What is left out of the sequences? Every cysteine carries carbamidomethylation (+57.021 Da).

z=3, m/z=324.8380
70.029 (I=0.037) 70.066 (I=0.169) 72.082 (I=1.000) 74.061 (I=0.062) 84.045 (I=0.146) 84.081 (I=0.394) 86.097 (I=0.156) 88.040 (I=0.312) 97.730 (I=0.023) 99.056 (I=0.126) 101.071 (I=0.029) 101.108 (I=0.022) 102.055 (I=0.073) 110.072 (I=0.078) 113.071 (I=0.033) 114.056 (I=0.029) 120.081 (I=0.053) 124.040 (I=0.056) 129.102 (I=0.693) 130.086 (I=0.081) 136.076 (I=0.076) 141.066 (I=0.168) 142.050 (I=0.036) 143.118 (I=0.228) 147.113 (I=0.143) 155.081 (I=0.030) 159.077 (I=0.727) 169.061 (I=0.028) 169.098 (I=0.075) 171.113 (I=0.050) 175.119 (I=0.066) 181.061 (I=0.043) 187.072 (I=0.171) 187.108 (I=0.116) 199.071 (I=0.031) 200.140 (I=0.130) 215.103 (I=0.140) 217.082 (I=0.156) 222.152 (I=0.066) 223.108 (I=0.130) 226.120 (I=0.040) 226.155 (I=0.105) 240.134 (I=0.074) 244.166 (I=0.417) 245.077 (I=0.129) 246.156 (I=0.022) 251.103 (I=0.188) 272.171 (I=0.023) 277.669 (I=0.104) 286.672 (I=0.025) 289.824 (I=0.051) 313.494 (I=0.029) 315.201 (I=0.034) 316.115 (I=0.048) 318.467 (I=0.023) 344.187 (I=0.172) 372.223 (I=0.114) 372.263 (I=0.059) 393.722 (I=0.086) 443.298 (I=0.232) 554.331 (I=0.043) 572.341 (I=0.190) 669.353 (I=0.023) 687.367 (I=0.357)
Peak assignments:
- y1 +K, 147.113
- y1^2+, 74.061
- y2 +P, 244.166
- y3 +K, 372.263
- y4 +A, 443.298
- y4^2+, 222.152
- y5 +E, 572.341
- y5^2+, 286.672
- y6 +D, 687.367
- y6^2+, 344.187
- y7^2+ +V, 393.722
- b2 +DA, 187.072
- y1-18, 129.102
- y1-17, 130.086
- y2-18, 226.155
- y5-18, 554.331
- y5-18^2+, 277.669
- y6-18, 669.353
- b2-18, 169.061
- a1, 88.040
- a2, 159.077
- int AV-28, 143.118
- int AV, 171.113
- int VD-28, 187.108
- int AK, 200.140
- int VD, 215.103
- int DE-28, 217.082
- int DE, 245.077
- int DEA, 316.115
- imm(P), 70.066
- imm(V), 72.082
- imm(E-18), 84.045
- imm(K-17), 84.081
- imm(K), 101.108
- imm(E), 102.055
Possible peptides: {"DAVDEAKPK": "99%"}
Modified residues: none
Formula: C41H69N11O16
Calculated monoisotopic mass: 971.4924 Da
Intensity explained: 79%
Backbone bonds with an ion: 7 of 8
Observed mass: 971.492 Da
Order taken from the database: D1-A2

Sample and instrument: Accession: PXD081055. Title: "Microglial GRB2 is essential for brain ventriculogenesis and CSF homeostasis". This one is from Mus musculus. Conditions of this sample: material: whole brain; genotype: wild type (Grb2 fl/fl control). Digested with trypsin. Measured on Q Exactive Plus (HCD).